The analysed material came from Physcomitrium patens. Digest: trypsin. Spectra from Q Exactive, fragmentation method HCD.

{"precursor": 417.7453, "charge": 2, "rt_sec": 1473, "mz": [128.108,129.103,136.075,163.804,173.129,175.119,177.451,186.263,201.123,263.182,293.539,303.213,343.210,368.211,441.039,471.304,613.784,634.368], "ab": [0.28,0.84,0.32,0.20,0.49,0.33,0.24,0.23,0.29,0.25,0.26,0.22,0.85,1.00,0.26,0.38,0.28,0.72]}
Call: VTYKPAR (99%)
Molecular formula: C38H63N11O10
Theoretical neutral mass: 833.4759 Da
Error: +0.1 ppm
Matched intensity: 59%
Bonds covered: 5 of 6
Protein match: Delta(24)-sterol reductase (LOC112284728, A9SWY7)
Position in protein: 237-243
Species: Physcomitrium patens
Measured neutral mass: 833.476 Da
Peak annotations: {"immonium Y": 136.075, "a2": 173.129, "y1": 175.119, "b2": 201.123, "y3": 343.210, "y6++": 368.211, "y4": 471.304, "y5": 634.368}